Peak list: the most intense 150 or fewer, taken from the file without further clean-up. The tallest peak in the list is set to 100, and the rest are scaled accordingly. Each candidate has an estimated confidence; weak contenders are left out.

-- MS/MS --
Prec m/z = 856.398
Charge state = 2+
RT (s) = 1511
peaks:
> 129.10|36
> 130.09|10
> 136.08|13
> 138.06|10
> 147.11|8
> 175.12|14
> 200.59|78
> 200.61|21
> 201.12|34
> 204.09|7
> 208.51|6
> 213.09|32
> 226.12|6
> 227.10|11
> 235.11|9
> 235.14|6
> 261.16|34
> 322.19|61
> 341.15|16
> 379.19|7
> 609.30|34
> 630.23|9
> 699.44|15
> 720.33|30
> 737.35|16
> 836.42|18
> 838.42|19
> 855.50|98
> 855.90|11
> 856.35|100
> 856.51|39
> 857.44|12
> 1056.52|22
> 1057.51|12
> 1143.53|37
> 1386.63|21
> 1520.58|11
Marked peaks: y1-H2O = 129.10, y1-NH3 = 130.09, Imm-Y = 136.08, y1 = 147.11, a2 = 201.12, int. PD = 213.09, y2 = 261.16, int. PDQ = 341.15, y5 = 609.30, y6-NH3 = 720.33, y6 = 737.35, y7 = 836.42, y9 = 1056.52, y10 = 1143.53, y12 = 1386.63
Ranking:
1. DIPDQSGYVQGYQNK	0.98
Modifications: none; Formula: C74H110N20O27; Monoisotopic mass: 1710.7849 Da; Explained intensity: 39%; Cleavages seen: 8 of 14; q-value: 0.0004; Protein's organism: Apis mellifera

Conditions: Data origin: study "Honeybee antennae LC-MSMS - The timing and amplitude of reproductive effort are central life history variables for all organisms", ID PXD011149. The sample under study is from Apis mellifera. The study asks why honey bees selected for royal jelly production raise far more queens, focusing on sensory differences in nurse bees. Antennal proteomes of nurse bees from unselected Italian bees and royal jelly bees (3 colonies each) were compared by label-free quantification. The enzyme used for digestion was trypsin. MS used: Q Exactive.